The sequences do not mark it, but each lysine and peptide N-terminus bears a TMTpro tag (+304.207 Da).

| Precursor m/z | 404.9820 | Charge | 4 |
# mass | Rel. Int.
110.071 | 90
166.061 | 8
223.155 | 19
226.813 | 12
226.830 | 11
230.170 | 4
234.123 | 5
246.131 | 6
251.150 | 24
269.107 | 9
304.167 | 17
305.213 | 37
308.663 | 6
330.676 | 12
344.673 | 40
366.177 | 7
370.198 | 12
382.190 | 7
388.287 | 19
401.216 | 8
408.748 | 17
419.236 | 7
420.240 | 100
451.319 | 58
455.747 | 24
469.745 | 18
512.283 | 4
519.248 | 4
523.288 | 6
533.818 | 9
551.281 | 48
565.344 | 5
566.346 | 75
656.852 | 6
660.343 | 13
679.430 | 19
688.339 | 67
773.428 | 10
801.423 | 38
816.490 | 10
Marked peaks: imm(H) at 110.071, internal-HI-CO at 223.155, internal-HI at 251.150, internal-MH at 269.107, cleaved tag at 305.213, b3++ at 344.673, internal-HLD at 366.177, internal-MHI at 382.190, b4++ at 401.216, y4++ at 408.748, b1 at 420.240, y1 at 451.319, b5++ at 469.745, internal-MHIH at 519.248, a2 at 523.288, y6++ at 533.818, b2 at 551.281, y2 at 566.346, a3 at 660.343, y3 at 679.430, b3 at 688.339, a4 at 773.428, b4 at 801.423, y4 at 816.490
Top candidate: DMHIHLDK - 0.99
Elemental formula: C59[13C]14H119N15[15N]4O19S
Calculated mass: 1615.9001 Da
Precursor error: -0.8 ppm
Backbone bonds with an ion: 7 of 7
Observed mass: 1615.899 Da
Order not fixed by the main ion series: none

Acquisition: The proteins were cleaved with trypsin. Mass spectrometer: Orbitrap Fusion Lumos.